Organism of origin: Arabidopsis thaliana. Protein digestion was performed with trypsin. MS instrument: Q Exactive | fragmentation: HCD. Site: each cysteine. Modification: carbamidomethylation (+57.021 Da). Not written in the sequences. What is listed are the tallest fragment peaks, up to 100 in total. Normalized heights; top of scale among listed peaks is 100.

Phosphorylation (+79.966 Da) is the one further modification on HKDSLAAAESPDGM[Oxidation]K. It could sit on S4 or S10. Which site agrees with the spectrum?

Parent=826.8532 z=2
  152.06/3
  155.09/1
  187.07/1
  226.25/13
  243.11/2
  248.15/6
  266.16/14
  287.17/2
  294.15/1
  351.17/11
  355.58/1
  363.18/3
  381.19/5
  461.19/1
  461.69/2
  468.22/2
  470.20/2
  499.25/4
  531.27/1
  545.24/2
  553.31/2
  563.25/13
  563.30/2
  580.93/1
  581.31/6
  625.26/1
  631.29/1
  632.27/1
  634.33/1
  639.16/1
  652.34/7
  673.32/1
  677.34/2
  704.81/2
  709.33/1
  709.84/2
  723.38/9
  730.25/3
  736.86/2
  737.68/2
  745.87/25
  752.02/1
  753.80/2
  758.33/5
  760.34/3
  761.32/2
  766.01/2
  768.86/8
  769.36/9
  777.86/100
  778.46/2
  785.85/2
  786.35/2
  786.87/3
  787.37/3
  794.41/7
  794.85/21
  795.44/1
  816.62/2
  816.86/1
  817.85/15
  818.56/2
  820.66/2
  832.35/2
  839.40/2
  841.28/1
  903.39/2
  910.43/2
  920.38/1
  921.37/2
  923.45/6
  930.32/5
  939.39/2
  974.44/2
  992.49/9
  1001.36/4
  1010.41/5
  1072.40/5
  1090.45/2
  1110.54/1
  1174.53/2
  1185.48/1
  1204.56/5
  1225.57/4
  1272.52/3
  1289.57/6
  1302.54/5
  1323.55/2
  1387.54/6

With the modification at S10, the peptide reads HKDSLAAAES[Phospho]PDGM[Oxidation]K. The observation of b6 at 652.34, b7 at 723.38 and b8 at 794.41 is consistent with S10 and inconsistent with S4.

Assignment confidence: 0.99
Assignments:
- y2, 294.15
- y3, 351.17
- y5, 563.25
- y6, 730.25
- y8, 930.32
- y9, 1001.36
- y10, 1072.40
- y11, 1185.48
- y12, 1272.52
- y13, 1387.54
- y14(2+), 758.33
- b2, 266.16
- b3, 381.19
- b4, 468.22
- b5, 581.31
- b6, 652.34
- b7, 723.38
- b8, 794.41
- b9, 923.45
- b10, 1090.45
- b12, 1302.54
- b14(2+), 753.80
- y3-64, 287.17
- y5-64, 499.25
- y5-18, 545.24
- y6-98, 632.27
- y7-98, 761.32
- y7-18, 841.28
- y8-98, 832.35
- y9-98, 903.39
- y10-98, 974.44
- y12-98, 1174.53
- y13-98, 1289.57
- y13-64, 1323.55
- y14-98(2+), 709.33
- b2-18, 248.15
- b3-18, 363.18
- b5-18, 563.30
- b6-18, 634.33
- b10-98, 992.49
- b12-98, 1204.56
- b13-98(2+), 631.29
- b14-98(2+), 704.81
- a5, 553.31
- p-98(2+), 777.86
- p-64(2+), 794.85
- p-18(2+), 817.85